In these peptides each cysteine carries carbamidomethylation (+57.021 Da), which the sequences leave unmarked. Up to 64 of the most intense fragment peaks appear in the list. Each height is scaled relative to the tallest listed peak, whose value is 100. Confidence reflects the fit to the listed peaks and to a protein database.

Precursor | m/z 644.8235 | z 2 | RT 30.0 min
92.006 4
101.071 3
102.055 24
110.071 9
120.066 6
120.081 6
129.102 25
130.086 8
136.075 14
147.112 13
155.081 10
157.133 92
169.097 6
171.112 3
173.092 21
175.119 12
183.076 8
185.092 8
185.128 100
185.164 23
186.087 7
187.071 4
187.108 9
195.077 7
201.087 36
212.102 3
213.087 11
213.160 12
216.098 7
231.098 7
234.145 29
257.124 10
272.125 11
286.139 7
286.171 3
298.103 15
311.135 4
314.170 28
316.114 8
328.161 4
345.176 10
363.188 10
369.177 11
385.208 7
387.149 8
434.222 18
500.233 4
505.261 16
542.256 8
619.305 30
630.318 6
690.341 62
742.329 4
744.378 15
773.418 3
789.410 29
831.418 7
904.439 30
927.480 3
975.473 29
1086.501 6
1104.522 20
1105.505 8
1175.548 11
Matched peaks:
ion	m/z
y1 +K	147.112
y2 +S	234.145
y3 +E	363.188
y4 +A	434.222
y5 +A	505.261
y6 +N	619.305
y7 +A	690.341
y8 +V	789.410
y9 +D	904.439
y10 +A	975.473
y11 +E	1104.522
y12 +A	1175.548
b2 +LA	185.128
b3 +E	314.170
b4 +A	385.208
b5 +D	500.233
y1-H2O	129.102
y1-NH3	130.086
y3-H2O	345.176
y11-H2O	1086.501
a2	157.133
int(VA)	171.112
int(AE-CO)	173.092
int(AE-H2O)	183.076
int(AN)	186.087
int(AD)	187.071
int(AE)	201.087
int(ANA)	257.124
int(AEA)	272.125
int(ADV)	286.139
int(EAD-H2O)	298.103
int(EAD)	316.114
int(ANAA)	328.161
int(AEAD)	387.149
Imm-E	102.055
Ranking:
* LAEADVANAAESK: 99%
Formula: C53H89N15O22 | Precursor error: +1.4 ppm | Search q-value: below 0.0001 | Protein: Sugar phosphate transporter domain-containing protein (PANT1444_LOCUS9599, A0A7S0HH79) | Protein positions: 352-364 | Species: Phaeocystis antarctica

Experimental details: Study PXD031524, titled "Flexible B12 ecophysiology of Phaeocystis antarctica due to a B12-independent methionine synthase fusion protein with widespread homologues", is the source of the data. Taxonomy: Phaeocystis antarctica. The enzyme used for digestion was trypsin. Source instrument: Q Exactive.